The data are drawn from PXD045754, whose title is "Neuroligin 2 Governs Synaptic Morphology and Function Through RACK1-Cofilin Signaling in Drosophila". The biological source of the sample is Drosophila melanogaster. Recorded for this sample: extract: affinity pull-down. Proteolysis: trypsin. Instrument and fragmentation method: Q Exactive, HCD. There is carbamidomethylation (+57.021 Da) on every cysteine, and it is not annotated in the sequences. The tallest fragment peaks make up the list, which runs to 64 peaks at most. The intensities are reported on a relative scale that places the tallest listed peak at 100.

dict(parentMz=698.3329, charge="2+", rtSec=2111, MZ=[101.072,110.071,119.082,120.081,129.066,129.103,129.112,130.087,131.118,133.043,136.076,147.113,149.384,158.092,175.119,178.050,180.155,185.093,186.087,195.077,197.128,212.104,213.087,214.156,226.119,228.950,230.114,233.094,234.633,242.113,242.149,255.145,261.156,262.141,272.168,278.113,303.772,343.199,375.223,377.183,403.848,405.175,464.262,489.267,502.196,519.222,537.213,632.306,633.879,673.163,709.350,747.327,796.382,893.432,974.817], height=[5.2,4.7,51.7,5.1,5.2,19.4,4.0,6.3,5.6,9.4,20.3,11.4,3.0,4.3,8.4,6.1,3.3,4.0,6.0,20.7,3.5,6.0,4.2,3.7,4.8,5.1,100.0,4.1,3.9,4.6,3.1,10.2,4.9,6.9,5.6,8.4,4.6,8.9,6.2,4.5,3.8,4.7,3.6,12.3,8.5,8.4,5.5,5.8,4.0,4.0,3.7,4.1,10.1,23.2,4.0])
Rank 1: TQICPSGYNLDK - 99%
PTMs: only the fixed ones
Molecular formula: C59H94N16O21S
Precursor error: +0.9 ppm
Share of listed intensity explained: 58%
Species: Drosophila melanogaster
Annotated peaks:
| m/z | ion |
|---|---|
| 147.113 | y1+ |
| 262.141 | y2+ |
| 375.223 | y3+ |
| 489.267 | y4+ |
| 709.350 | y6+ |
| 796.382 | y7+ |
| 893.432 | y8+ |
| 230.114 | b2+ |
| 343.199 | b3+ |
| 129.103 | y1-H2O+ |
| 130.087 | y1-NH3+ |
| 212.104 | b2-H2O+ |
| 213.087 | b2-NH3+ |
| 185.093 | internal PS |
| 214.156 | internal QI-CO |
| 242.113 | internal PSG |
| 242.149 | internal QI |
| 278.113 | internal YN |
| 405.175 | internal PSGY |
| 519.222 | internal PSGYN |
| 632.306 | internal PSGYNL |
| 101.072 | imm Q |
| 133.043 | imm C(cam) |
| 136.076 | imm Y |